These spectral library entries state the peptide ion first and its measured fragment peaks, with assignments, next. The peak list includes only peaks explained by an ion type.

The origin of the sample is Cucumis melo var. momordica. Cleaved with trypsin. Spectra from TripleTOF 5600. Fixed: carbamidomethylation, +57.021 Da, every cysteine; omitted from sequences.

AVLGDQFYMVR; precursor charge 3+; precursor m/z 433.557
BEGIN PEAKS
101.071[22] imm Q;
120.081[554] imm F;
136.076[274] imm Y;
143.118[446] a2;
171.113[219] b2;
173.055[18] int(GD);
175.120[102] y1;
203.121[24] y3^2+;
244.091[33] int(DQ);
257.161[30] y2-NH3;
274.189[102] y2;
284.651[31] y4^2+;
286.141[114] int(LGD);
301.116[39] int(GDQ);
341.219[20] b4;
388.199[26] y3-NH3;
405.226[690] y3;
414.201[64] int(LGDQ);
456.244[44] b5;
551.266[20] y4-NH3;
556.309[20] a6;
568.291[1000] y4;
584.304[128] b6;
715.363[452] y5;
731.374[55] b7;
826.390[92] y6-NH3;
843.417[61] y6;
941.416[18] y7-NH3;
958.444[41] y7;
998.442[67] y8-NH3;
1015.467[275] y8;
1128.549[22] y9
END PEAKS
Posterior probability: 0.99

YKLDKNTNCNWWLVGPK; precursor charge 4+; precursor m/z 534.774
BEGIN PEAKS
129.103[317] y1-H2O;
133.042[162] imm C(cam);
136.076[225] imm Y;
147.115[80] y1;
159.092[888] imm W;
244.164[165] y2;
292.170[132] b2;
301.189[448] y3;
400.256[773] y4;
513.338[1000] y5;
569.279[42] b9^2+;
617.787[49] b10-NH3^2+;
626.295[110] b10^2+;
699.418[525] y6;
812.373[46] b12^2+;
1251.592[49] b10;
1437.663[56] b11
END PEAKS
Posterior probability: 0.99